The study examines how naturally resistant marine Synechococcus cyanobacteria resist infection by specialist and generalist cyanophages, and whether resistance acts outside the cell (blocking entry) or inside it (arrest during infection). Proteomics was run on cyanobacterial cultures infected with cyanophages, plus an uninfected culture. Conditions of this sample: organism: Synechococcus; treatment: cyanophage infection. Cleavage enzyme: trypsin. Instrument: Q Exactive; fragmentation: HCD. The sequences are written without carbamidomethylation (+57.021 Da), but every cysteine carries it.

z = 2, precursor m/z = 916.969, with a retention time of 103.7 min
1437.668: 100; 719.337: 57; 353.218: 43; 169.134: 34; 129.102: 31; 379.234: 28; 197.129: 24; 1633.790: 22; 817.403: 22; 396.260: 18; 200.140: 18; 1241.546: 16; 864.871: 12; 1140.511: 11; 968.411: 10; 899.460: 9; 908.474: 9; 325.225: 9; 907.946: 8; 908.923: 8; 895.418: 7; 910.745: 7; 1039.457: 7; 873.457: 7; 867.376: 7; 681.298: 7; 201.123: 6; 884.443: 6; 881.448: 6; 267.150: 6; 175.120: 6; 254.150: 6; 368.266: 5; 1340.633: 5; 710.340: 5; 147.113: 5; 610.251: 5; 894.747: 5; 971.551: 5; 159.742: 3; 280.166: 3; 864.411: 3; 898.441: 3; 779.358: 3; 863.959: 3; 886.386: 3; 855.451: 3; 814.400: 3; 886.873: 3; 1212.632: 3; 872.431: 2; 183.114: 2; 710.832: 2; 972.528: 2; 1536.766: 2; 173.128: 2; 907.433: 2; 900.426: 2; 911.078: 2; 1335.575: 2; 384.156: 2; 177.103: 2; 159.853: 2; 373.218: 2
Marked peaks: y1 +K (147.113), y5 (610.251), y6 +A (681.298), y7 +W (867.376), y8 +T (968.411), y9 +A (1039.457), y10 +T (1140.511), y11 +T (1241.546), y12 +V (1340.633), y13 +P (1437.668), y13++ (719.337), y14 +V (1536.766), y15 +P (1633.790), y15++ (817.403), y16++ +K (881.448), b2 +AK (200.140), b4 +PV (396.260), y1-H2O (129.102), y13-H2O++ (710.340), y13-NH3++ (710.832), y16-H2O++ (872.431), b2-NH3 (183.114), b3-NH3 (280.166), b4-NH3 (379.234), a4 (368.266), p-H2O++ (907.946), PV-CO internal (169.134), VT-CO internal (173.128), PV internal (197.129), VT internal (201.123), KPV internal (325.225)
Suggested sequence: AKPVPVTTATWACSTDK (99%)
Chemical formula: C80H129N21O26S
Bond coverage: 13 of 16
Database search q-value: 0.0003
Precursor neutral mass: 1831.923 Da